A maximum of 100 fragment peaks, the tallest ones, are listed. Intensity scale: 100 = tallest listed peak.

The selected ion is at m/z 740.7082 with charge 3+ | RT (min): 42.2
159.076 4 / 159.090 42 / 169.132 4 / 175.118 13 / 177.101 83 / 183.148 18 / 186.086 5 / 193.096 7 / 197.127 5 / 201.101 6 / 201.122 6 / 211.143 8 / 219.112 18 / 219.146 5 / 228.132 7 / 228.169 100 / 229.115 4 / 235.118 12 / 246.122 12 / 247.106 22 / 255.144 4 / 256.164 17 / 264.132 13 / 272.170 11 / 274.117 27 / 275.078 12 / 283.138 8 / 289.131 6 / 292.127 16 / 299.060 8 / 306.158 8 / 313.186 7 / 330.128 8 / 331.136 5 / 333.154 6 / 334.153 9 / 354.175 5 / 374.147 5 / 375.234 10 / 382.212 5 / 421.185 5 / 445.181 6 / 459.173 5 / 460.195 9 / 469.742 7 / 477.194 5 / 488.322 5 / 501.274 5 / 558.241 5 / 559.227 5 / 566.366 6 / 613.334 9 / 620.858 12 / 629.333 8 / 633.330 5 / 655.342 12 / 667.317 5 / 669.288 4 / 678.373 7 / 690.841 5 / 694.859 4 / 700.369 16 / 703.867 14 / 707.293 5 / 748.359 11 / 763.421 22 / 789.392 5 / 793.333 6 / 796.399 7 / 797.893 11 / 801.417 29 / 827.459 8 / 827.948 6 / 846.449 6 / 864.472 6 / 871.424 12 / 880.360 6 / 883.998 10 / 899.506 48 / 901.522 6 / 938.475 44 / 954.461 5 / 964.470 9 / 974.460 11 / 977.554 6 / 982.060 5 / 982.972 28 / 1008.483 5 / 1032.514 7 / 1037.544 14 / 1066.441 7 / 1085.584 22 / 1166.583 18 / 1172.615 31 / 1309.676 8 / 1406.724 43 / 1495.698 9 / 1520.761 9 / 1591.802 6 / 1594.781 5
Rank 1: [Carbamidomethyl]-VVGGC[Carbamidomethyl]VANPHSWPWQISLR - likely
Neutral mass: 2219.103 Da
Peak identities:
immonium W	159.090
y1	175.118
a2	228.169
b2	256.164
int GGC[Carbamidomethyl]	275.078
int ANP	283.138
b3	313.186
int VGGC[Carbamidomethyl]	374.147
y3	375.234
int C[Carbamidomethyl]VAN	445.181
y4	488.322
y10++	655.342
y11-H2O++	694.859
y11++	703.867
y13++	796.399
y7	899.506
y16++	954.461
y17-NH3++	974.460
y17++	982.972
y18++	1032.514
y8	1085.584
y9	1172.615
y10	1309.676
y11	1406.724
y12	1520.761
y13	1591.802

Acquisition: Digestion protease: trypsin. Instrument and fragmentation method: Q Exactive, HCD.